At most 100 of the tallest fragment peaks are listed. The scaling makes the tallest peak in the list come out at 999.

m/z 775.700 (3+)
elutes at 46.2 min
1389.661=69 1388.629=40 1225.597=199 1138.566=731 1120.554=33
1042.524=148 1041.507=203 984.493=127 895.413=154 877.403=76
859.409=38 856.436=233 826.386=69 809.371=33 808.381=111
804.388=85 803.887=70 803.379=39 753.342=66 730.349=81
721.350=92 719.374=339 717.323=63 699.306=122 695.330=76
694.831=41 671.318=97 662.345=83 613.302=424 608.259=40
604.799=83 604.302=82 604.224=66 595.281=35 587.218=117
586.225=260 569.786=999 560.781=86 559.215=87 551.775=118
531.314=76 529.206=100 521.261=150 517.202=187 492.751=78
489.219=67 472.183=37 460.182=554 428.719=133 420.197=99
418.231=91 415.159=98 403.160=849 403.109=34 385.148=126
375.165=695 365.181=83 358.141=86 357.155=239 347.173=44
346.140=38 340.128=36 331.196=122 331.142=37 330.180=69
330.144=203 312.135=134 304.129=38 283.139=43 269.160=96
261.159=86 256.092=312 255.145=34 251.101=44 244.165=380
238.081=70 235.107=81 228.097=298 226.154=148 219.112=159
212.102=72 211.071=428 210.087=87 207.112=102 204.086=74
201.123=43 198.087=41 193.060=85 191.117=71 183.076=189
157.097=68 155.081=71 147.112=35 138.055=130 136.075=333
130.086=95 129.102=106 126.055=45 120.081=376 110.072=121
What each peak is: y12++ at 569.79, y12 at 1138.57, y13++ at 613.30, y2 at 244.17, imm(F) at 120.08, y7 at 719.37, imm(Y) at 136.08, y8 at 856.44, y11 at 1041.51, y13 at 1225.60, internal FA at 219.11, y11++ at 521.26, y2-H2O at 226.15, y8++ at 428.72, y10 at 984.49, y3 at 331.20, imm(H) at 110.07, y1-H2O at 129.10, internal SF-CO at 207.11, internal PGGAH at 420.20, y1-NH3 at 130.09, y15-H2O++ at 721.35, y4 at 418.23, y12-H2O++ at 560.78, internal LF at 261.16, y16++ iso1 at 804.39, y6 at 662.35, y13-H2O++ iso1 at 604.80, y13-H2O++ at 604.30, y15++ at 730.35, internal SF at 235.11, y10++ at 492.75, y5 at 531.31, internal PGG at 212.10, internal PG at 155.08, internal FA-CO at 191.12, y16++ at 803.89, y3-H2O++ at 157.10, internal YS at 251.10, internal PGGA at 283.14, internal SL at 201.12, y14++ at 694.83, y1 at 147.11, y12-H2O at 1120.55
Top hit: [+42.0106]-QSFGGSLFAYSPGGAHGMLSSPK
Match confidence: very high
Competing matches: nothing close
Modifications: acetylation on the N-terminus | Theoretical neutral mass: 2324.0896 Da | Explained intensity: 49% | Bond coverage: 15 of 22 | Neutral mass: 2324.078 Da | Stretches of unproven order: Q1-L7, G14-A15

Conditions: Taxon: Homo sapiens. The protein sample was treated with trypsin for digestion. Fragmentation method: HCD.